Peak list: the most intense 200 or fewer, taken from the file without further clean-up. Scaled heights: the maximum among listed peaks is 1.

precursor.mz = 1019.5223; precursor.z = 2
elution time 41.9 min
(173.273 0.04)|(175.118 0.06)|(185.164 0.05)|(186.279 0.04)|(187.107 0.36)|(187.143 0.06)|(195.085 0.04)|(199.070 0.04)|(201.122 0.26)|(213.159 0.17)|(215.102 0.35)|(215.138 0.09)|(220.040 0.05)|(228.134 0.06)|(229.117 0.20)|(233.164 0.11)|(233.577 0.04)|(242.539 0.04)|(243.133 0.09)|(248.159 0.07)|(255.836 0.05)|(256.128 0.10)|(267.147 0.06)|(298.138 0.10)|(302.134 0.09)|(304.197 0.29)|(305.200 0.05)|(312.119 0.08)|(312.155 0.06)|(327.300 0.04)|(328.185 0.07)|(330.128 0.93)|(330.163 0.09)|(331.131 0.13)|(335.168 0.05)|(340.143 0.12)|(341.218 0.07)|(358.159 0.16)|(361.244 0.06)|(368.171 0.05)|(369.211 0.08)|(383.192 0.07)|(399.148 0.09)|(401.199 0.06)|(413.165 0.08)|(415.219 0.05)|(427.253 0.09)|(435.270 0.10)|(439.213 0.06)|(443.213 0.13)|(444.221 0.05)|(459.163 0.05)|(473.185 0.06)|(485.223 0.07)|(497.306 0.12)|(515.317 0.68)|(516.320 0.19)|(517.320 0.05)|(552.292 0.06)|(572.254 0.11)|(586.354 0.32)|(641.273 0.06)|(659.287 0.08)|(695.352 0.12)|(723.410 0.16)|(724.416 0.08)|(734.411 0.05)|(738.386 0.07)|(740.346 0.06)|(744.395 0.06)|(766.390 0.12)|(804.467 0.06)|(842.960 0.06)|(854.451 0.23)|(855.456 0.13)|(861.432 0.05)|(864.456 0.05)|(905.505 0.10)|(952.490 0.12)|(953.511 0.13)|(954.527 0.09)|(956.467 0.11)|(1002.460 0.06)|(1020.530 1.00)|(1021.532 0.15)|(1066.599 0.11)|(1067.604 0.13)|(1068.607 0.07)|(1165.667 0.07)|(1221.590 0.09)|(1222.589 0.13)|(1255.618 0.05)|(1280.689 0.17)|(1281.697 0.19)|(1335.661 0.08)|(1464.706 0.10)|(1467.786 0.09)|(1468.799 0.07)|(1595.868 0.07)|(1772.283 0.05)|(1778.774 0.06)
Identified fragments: 361.244: y3 | 515.317: y5 | 586.354: y6 | 723.410: y7 | 854.451: y8 | 953.511: y9 | 1066.599: y10 | 1165.667: y11 | 1280.689: y12 | 215.102: b2 | 330.128: b3 | 443.213: b4 | 572.254: b5 | 659.287: b6 | 497.306: y5-H2O | 312.119: b3-H2O | 641.273: b6-H2O | 740.346: b7-H2O | 187.107: a2 | 302.134: a3 | 415.219: a4 | 185.164: internal VI-CO | 187.143: internal TI-CO | 201.122: internal DL-CO | 213.159: internal VI | 215.138: internal TI | 229.117: internal DL | 243.133: internal LE | 256.128: internal PGT | 312.155: internal LES-H2O | 328.185: internal VDL | 330.163: internal LES | 340.143: internal MHA | 358.159: internal DLE | 368.171: internal VMH | 369.211: internal PGTI | 401.199: internal SVDV | 427.253: internal VDVI | 439.213: internal VMHA | 331.131: b3 isotope | 516.320: y5 isotope | 517.320: y5 2nd isotope | 724.416: y7 isotope | 855.456: y8 isotope | 1067.604: y10 isotope | 1068.607: y10 2nd isotope | 1281.697: y12 isotope
Proposed sequence: DVDLESVDVIVMHAPGTIK
Confidence: 99%
Modifications: none; Chemical formula: C89H148N22O30S; Theoretical neutral mass: 2037.0452 Da; Precursor error: -7.5 ppm; Bond coverage: 14 of 18; Protein: Beta-ketoacyl synthase (Fjoh_0809, A5FLS5); Neutral mass: 2037.030 Da; Order taken from the database: D1-V2, P15-G16, T17-K19

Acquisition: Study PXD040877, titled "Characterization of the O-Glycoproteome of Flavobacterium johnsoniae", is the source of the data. The sample originates from Flavobacterium johnsoniae UW101. The sample: strain: UW101; material: soluble fraction; extract: SDS-PAGE gel bands, trypsin digest. For digestion, trypsin was used. Tandem mass spectra were obtained on Orbitrap Fusion Lumos.